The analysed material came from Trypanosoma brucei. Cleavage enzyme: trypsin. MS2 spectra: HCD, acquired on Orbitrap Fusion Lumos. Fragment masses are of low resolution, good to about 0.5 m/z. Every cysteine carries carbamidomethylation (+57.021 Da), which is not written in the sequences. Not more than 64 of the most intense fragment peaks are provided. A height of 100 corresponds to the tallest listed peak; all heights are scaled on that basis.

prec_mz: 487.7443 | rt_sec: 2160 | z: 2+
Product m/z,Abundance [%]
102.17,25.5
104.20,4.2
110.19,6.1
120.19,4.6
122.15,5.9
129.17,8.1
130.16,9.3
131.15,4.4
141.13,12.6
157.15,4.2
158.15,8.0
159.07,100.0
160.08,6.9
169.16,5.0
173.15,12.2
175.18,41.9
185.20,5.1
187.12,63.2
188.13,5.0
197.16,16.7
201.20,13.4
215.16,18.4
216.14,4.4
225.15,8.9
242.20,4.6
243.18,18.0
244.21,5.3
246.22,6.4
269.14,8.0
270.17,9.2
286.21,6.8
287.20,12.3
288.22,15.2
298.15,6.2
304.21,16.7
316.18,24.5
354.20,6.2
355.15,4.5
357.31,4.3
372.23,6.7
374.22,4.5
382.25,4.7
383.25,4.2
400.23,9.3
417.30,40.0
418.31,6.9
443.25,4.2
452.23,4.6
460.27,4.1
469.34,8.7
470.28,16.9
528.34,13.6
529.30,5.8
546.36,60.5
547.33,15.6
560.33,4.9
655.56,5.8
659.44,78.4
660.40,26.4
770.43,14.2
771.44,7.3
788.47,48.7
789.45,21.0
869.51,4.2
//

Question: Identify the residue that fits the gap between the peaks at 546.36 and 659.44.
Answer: Observed 113.08, residue mass 113.08, matched to leucine or isoleucine (L/I).

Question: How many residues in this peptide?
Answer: A total of 8 residues.

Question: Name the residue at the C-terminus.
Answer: The residue is arginine (R).

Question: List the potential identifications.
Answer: DAELELER [almost certain, 99%]

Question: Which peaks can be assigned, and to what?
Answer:
y(1)-H2O: 157.15
y(1)-NH3: 158.15
a(2): 159.07
b(2)-H2O: 169.16
y(1): 175.18
b(2): 187.12
y(2)-H2O: 286.21
y(2)-NH3: 287.20
a(3): 288.22
b(3)-H2O: 298.15
y(2): 304.21
b(3): 316.18
y(3)-NH3: 400.23
y(3): 417.30
y(3) 13C: 418.31
y(4)-H2O: 528.34
y(4): 546.36
y(4) 13C: 547.33
y(5): 659.44
y(5) 13C: 660.40
y(6)-H2O: 770.43
y(6): 788.47
y(6) 13C: 789.45

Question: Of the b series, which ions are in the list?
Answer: b2 and b3.

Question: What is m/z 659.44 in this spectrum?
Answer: The annotation at m/z 659.44 is y(5), which stands for the last 5 residues (LELER), charge 1+.